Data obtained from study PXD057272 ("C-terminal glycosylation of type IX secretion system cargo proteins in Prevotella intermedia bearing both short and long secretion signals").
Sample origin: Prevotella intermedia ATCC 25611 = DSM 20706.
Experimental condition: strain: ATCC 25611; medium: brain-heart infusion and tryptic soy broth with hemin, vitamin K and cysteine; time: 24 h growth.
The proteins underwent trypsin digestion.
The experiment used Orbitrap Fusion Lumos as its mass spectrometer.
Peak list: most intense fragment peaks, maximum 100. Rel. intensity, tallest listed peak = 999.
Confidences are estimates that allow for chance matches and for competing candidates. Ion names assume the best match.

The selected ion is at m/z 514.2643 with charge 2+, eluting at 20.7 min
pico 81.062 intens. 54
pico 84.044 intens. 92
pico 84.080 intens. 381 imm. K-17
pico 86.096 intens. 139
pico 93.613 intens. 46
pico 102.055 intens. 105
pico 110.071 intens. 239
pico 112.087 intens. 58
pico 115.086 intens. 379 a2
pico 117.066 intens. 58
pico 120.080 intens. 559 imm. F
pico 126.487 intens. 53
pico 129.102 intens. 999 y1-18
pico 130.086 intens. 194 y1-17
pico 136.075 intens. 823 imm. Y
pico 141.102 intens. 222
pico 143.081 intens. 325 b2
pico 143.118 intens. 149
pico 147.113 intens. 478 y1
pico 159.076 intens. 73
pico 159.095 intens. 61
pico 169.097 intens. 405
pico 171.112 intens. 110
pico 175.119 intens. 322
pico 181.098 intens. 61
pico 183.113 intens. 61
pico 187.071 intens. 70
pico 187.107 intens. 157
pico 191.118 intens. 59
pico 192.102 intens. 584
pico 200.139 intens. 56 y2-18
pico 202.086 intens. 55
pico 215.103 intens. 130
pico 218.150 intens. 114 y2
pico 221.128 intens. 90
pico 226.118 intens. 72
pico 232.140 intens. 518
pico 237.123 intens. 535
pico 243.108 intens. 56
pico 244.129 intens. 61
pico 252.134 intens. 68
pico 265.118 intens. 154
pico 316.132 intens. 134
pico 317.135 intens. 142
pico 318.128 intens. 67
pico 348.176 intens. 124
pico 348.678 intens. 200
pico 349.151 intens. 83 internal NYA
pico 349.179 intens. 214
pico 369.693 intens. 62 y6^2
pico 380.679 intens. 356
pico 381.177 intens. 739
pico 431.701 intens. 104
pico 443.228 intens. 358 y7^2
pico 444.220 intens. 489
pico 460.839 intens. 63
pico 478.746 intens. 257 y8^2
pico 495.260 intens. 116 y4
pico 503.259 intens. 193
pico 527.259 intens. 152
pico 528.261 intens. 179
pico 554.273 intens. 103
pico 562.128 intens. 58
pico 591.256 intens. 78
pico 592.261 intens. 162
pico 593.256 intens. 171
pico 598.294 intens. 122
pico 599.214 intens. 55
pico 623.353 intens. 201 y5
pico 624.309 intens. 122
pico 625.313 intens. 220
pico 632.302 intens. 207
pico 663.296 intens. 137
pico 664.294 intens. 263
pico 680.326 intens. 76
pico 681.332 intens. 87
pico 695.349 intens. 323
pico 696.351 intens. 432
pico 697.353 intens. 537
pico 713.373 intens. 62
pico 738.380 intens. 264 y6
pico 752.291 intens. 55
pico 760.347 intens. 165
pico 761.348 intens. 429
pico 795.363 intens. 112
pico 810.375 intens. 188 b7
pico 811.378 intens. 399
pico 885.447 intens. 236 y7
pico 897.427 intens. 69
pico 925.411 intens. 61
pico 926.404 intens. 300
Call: AAFDKNYAK
ID confidence: very strong
Also possible: n/a
PTMs: none; Molecular formula: C47H70N12O14; Mass error: +0.6 ppm; Explained intensity: 32%; Backbone bonds with an ion: 7 of 8; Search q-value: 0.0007